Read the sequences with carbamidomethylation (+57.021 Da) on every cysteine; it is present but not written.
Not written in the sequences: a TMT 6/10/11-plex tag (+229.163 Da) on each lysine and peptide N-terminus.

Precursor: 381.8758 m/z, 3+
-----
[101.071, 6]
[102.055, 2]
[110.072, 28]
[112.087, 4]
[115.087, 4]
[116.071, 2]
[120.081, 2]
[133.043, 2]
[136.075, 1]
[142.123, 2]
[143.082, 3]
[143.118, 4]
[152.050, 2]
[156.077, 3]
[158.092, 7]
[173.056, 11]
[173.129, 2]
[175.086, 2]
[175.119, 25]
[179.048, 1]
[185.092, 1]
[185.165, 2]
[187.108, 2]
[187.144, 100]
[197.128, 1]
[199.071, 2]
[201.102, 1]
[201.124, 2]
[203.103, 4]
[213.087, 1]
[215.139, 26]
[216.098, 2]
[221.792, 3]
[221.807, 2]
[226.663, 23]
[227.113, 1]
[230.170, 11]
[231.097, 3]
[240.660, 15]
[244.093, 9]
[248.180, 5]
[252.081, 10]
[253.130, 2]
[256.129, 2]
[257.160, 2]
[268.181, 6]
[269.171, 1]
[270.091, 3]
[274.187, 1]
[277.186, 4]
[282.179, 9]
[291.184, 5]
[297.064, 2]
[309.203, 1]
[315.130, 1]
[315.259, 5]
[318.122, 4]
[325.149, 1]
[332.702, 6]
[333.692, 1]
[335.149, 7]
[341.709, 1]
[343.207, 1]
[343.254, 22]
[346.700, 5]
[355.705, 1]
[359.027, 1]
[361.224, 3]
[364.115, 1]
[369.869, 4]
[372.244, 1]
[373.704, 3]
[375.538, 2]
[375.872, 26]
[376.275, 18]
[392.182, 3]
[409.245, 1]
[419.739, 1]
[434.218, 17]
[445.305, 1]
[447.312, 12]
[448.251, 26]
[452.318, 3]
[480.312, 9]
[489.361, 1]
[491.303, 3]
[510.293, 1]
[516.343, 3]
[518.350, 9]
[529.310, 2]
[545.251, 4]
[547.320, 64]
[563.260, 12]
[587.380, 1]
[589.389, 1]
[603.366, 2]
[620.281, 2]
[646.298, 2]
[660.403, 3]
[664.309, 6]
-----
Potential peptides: {"LHTEVCR": 0.99}
Formula: C45[13C]4H83N14[15N]O14S; Calculated mass: 1142.6069 Da; Precursor error: -1.2 ppm; Bond coverage: 6 of 6; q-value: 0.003; Source protein: Acetyl-coenzyme A synthetase (acs, A0ABX6NI47); Taxon: Oceanidesulfovibrio marinus; Termini: one end was not made by the enzyme
Peak labels: [(175.12, "y1"), (335.15, "y2"), (434.22, "y3"), (563.26, "y4"), (664.31, "y5"), (343.25, "b1"), (480.31, "b2"), (240.66, "b2^2+"), (291.18, "b3^2+"), (355.71, "b4^2+"), (158.09, "y1-NH3"), (318.12, "y2-NH3"), (545.25, "y4-H2O"), (646.30, "y5-H2O"), (392.18, "y6-H2O^2+"), (282.18, "b3-H2O^2+"), (346.70, "b4-H2O^2+"), (315.26, "a1"), (452.32, "a2"), (375.87, "p-H2O^3+"), (102.06, "E immonium"), (110.07, "H immonium"), (112.09, "R-NH3 immonium"), (133.04, "C(cam) immonium"), (230.17, "whole tag")]

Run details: The biological material was derived from Oceanidesulfovibrio marinus. The sample: run type: fraction series; strain: CS1; material: cells. Peptides were produced with trypsin as the protease. Peptides were fragmented with HCD and the spectra were recorded on Q Exactive Plus.